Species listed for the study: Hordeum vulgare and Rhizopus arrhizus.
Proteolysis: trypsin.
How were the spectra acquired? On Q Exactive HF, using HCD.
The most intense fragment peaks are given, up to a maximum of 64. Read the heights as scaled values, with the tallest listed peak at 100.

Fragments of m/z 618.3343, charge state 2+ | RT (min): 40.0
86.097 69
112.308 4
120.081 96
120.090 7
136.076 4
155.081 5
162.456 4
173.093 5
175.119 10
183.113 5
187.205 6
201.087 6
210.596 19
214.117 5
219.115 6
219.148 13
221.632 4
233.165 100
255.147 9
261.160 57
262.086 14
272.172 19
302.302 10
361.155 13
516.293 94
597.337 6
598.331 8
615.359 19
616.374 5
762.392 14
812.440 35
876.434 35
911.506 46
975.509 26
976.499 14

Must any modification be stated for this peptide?
Yes. To be listed: oxidation on M5.

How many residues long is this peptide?
The peptide is 10 residues long.

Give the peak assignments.
* 175.12 = y1 +R
* 272.17 = y2 +P
* 516.29 = y4 +PF
* 615.36 = y5 +V
* 762.39 = y6 +M(+15.99)
* 876.43 = y7 +N
* 975.51 = y8 +V
* 261.16 = b2 +LF
* 255.15 = y2-NH3
* 598.33 = y5-NH3
* 812.44 = y7-CH4SO
* 911.51 = y8-CH4SO
* 233.17 = a2
* 214.12 = internal VN
* 262.09 = internal NM(+15.99)
* 361.16 = internal VNM(+15.99)
* 86.10 = immonium L/I
* 120.08 = immonium F

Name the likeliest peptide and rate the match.
LFVNM(+15.99)VPFPR [very strong, 99%]

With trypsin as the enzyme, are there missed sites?
Zero missed sites.

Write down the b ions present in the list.
b2.

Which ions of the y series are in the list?
y1, y2, y4, y5, y6, y7 and y8.

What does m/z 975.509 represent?
That's y8 at m/z 975.509, in other words the last 8 residues (VNMVPFPR), charge 1+.